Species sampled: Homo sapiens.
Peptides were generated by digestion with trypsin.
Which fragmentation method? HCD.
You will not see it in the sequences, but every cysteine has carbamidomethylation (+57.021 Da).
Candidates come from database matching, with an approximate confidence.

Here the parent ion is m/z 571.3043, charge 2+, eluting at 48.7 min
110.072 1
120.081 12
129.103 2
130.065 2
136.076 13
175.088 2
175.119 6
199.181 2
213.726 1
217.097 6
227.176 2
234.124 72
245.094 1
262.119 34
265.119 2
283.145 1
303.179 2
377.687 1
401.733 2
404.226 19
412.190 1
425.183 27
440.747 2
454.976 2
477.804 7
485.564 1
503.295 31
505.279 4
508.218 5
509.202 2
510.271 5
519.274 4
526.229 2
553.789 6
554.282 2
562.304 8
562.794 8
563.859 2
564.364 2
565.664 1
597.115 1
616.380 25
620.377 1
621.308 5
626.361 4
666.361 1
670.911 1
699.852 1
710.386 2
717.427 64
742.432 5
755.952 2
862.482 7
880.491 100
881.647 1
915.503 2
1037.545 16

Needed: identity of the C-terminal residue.
Arginine, symbol R.

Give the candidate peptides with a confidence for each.
#1 NFYTLVTQR, 0.99

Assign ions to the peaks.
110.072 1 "unassigned"
120.081 12 "Imm-F"
129.103 2 "unassigned"
130.065 2 "unassigned"
136.076 13 "Imm-Y"
175.088 2 "unassigned"
175.119 6 "y1"
199.181 2 "unassigned"
213.726 1 "unassigned"
217.097 6 "unassigned"
227.176 2 "unassigned"
234.124 72 "a2"
245.094 1 "b2-NH3"
262.119 34 "b2"
265.119 2 "int(YT)"
283.145 1 "unassigned"
303.179 2 "y2"
377.687 1 "unassigned"
401.733 2 "unassigned"
404.226 19 "y3"
412.190 1 "int(FYT)"
425.183 27 "b3"
440.747 2 "y7^2+"
454.976 2 "unassigned"
477.804 7 "unassigned"
485.564 1 "unassigned"
503.295 31 "y4"
505.279 4 "y8-H2O^2+"
508.218 5 "b4-H2O"
509.202 2 "b4-NH3"
510.271 5 "unassigned"
519.274 4 "unassigned"
526.229 2 "b4"
553.789 6 "unassigned"
554.282 2 "unassigned"
562.304 8 "p-H2O^2+"
562.794 8 "p-NH3^2+"
563.859 2 "unassigned"
564.364 2 "unassigned"
565.664 1 "unassigned"
597.115 1 "unassigned"
616.380 25 "y5"
620.377 1 "unassigned"
621.308 5 "b5-H2O"
626.361 4 "unassigned"
666.361 1 "unassigned"
670.911 1 "unassigned"
699.852 1 "unassigned"
710.386 2 "unassigned"
717.427 64 "y6"
742.432 5 "unassigned"
755.952 2 "unassigned"
862.482 7 "y7-H2O"
880.491 100 "y7"
881.647 1 "unassigned"
915.503 2 "unassigned"
1037.545 16 "unassigned"

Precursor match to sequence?
Calculation gives m/z 571.3037, hence an error of +1.1 ppm.

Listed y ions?
y1, y2, y3, y4, y5, y6 and y7.

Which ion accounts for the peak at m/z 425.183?
The peak at m/z 425.183 is the ion b3, which here means the first 3 residues (NFY), charge 1+.

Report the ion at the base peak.
m/z: 880.491 | Ion: y7 | Description: the last 7 residues (YTLVTQR), charge 1+